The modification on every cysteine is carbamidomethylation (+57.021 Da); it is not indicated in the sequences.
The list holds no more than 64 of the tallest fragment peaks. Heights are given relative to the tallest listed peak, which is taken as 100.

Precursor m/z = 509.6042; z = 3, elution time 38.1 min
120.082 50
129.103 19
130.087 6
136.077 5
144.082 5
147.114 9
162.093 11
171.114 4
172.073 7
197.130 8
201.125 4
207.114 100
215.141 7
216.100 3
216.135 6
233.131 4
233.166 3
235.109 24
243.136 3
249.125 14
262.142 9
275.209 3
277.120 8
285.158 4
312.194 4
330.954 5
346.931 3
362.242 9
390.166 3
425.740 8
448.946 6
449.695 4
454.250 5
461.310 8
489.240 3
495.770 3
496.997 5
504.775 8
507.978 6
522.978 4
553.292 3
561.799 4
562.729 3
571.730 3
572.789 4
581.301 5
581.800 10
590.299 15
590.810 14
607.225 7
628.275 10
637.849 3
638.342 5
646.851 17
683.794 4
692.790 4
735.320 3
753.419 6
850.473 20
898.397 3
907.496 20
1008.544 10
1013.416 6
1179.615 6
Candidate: SFIGNTGPYEVSKK (0.99)
Mods: none; Molecular formula: C69H107N17O22; Precursor error: +8.6 ppm; Bonds covered: 11 of 13; Protein match: Translin-associated protein X (TSNAX, Q99598); Residues: 229-242; Order not fixed by the main ion series: S1-F2, Y9-E10
Ions assigned: 147.114 y1+ | 275.209 y2+ | 362.242 y3+ | 461.310 y4+ | 753.419 y6+ | 850.473 y7+ | 425.740 y7++ | 907.496 y8+ | 454.250 y8++ | 1008.544 y9+ | 504.775 y9++ | 561.799 y10++ | 1179.615 y11+ | 646.851 y12++ | 235.109 b2+ | 129.103 y1-H2O+ | 130.087 y1-NH3+ | 495.770 y9-H2O++ | 581.301 y11-H2O++ | 581.800 y11-NH3++ | 637.849 y12-H2O++ | 638.342 y12-NH3++ | 207.114 a2+ | 171.114 internal IG | 172.073 internal GN | 216.100 internal NT | 216.135 internal SK | 285.158 internal IGN | 390.166 internal PYE | 489.240 internal PYEV | 120.082 immonium F | 136.077 immonium Y

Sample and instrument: Source organism: Homo sapiens. Spectra were acquired by HCD fragmentation.